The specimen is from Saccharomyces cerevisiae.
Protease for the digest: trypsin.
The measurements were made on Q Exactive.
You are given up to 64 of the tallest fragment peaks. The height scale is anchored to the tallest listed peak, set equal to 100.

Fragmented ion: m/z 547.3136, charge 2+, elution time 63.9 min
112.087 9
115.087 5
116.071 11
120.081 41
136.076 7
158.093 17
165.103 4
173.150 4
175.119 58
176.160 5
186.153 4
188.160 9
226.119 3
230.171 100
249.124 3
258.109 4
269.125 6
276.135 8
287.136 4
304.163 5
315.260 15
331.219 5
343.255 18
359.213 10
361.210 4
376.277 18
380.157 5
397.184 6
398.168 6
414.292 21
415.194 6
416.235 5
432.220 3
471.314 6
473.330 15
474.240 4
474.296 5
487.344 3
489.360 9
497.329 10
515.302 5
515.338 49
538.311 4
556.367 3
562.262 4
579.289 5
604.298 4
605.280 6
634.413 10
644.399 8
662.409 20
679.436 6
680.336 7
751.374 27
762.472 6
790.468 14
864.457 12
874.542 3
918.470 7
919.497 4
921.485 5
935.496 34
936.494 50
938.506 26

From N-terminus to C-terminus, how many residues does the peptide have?
Peptide length = 7 residues.

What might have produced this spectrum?
(tmt)-IATFQER
Confidence in the match: confident

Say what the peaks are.
112.087 Imm-R-NH3, 120.081 Imm-F, 158.093 y1-NH3, 175.119 y1, 230.171 intact tag, 249.124 TF internal, 258.109 QE internal, 276.135 FQ internal, 287.136 y2-NH3, 304.163 y2, 315.260 a1, 343.255 b1, 414.292 b2, 415.194 y3-NH3, 432.220 y3, 487.344 a3, 497.329 b3-H2O, 515.338 b3, 538.311 precursor-H2O²⁺, 562.262 y4-NH3, 579.289 y4, 634.413 a4, 644.399 b4-H2O, 662.409 b4, 680.336 y5, 751.374 y6, 762.472 a5, 790.468 b5

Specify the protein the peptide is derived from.
Glyceraldehyde-3-phosphate dehydrogenase 2 (TDH2, P00358), residues 72 to 78.

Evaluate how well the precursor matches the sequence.
Compared with the calculated m/z (547.3138), the error amounts to -0.4 ppm.